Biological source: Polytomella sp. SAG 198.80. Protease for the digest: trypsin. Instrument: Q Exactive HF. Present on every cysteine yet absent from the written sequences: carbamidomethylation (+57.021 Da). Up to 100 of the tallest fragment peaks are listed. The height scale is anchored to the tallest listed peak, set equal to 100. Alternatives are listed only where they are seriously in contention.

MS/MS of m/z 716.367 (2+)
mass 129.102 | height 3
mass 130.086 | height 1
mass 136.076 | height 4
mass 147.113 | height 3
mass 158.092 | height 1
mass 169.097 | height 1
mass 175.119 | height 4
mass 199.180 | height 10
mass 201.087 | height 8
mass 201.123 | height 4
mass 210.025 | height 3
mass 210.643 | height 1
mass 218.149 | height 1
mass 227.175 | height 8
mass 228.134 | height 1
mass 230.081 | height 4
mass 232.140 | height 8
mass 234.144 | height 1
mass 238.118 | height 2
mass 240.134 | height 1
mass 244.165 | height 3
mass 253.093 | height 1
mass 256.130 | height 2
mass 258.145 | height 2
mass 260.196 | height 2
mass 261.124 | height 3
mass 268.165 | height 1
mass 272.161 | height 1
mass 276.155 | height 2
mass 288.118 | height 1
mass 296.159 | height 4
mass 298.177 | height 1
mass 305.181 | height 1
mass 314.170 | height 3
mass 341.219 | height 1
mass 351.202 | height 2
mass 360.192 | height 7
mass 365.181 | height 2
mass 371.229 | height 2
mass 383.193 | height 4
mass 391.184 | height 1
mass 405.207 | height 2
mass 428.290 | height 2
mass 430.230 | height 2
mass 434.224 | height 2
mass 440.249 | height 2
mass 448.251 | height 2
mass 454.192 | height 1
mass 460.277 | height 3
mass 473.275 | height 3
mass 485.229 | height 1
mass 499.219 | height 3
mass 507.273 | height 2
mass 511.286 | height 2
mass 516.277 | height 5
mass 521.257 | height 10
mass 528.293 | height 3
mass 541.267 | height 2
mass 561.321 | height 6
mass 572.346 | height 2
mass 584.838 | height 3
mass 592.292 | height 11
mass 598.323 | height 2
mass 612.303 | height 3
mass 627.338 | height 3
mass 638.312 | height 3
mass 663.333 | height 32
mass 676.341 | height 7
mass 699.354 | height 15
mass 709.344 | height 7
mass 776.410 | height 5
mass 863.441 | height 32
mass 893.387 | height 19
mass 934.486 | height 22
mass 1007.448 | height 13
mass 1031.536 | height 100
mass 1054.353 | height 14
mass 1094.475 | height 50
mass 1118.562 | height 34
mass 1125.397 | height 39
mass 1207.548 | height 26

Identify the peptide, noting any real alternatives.
1) EALSPASIAASEASK | firm

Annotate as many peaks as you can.
1031.54 (y11); 1118.56 (y12); 663.33 (y7); 863.44 (y9); 934.49 (y10); 592.29 (y6); 521.26 (y5); 201.09 (b2); 776.41 (y8); 516.28 (y11^2); 201.12 (int LS); 383.19 (b4-18); 296.16 (b3-18); 314.17 (b3); 638.31 (b7-18); 129.10 (y1-18); 147.11 (y1); 256.13 (int SPA); 511.29 (int PASIAA); 238.12 (int SPA-18); 434.22 (y4); 507.27 (y11-18^2); 440.25 (int PASIA); 305.18 (y3); 130.09 (y1-17); 234.14 (y2); 272.16 (int ALS); 288.12 (int ASE); 169.10 (int PA); 298.18 (int LSP)